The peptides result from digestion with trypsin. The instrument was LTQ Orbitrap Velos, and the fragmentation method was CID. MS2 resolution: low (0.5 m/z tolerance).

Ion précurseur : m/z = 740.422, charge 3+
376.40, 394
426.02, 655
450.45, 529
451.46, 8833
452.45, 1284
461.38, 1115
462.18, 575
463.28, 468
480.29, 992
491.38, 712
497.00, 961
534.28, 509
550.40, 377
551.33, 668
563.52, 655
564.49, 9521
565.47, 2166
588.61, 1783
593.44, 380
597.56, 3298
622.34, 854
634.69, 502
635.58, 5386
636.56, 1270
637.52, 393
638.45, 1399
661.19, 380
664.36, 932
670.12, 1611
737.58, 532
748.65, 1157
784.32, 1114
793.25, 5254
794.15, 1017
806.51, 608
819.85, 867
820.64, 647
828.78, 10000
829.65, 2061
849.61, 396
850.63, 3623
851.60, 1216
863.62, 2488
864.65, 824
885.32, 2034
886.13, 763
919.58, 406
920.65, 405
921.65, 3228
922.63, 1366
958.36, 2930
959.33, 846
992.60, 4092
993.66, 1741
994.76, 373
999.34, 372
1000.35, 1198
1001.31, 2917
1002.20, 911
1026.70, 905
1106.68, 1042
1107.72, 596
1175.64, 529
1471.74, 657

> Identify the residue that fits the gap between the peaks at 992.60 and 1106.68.
Gap of 114.08 observed, consistent with residue mass 114.04 for asparagine (N).

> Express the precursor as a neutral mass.
2218.244 Da, which is the difference m/z − 1.00728 multiplied by 3.

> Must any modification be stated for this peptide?
Yes, as follows: an iTRAQ 8-plex tag on the N-terminus and an iTRAQ 8-plex tag on K15.

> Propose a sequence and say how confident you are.
[+304.2054]-ADFVLAANSYDLAIK[+304.2054] (confident)

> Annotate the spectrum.
ion	m/z
b1	376.40
y1	451.46
y1 isotope	452.45
b6++	461.38
b2	491.38
b7++	497.00
y2	564.49
y2 isotope	565.47
b9-H2O++	588.61
b9++	597.56
y3	635.58
y3 isotope	636.56
b3	638.45
b10-H2O++	670.12
b4	737.58
y4	748.65
b12++	793.25
b13++	828.78
b5	850.63
b5 isotope	851.60
y5	863.62
y5 isotope	864.65
b14++	885.32
b6	921.65
b7	992.60
b7 isotope	993.66
y6	1026.70
b8	1106.68
b8 isotope	1107.72
b9-H2O	1175.64
b11	1471.74

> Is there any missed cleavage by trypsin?
It has none.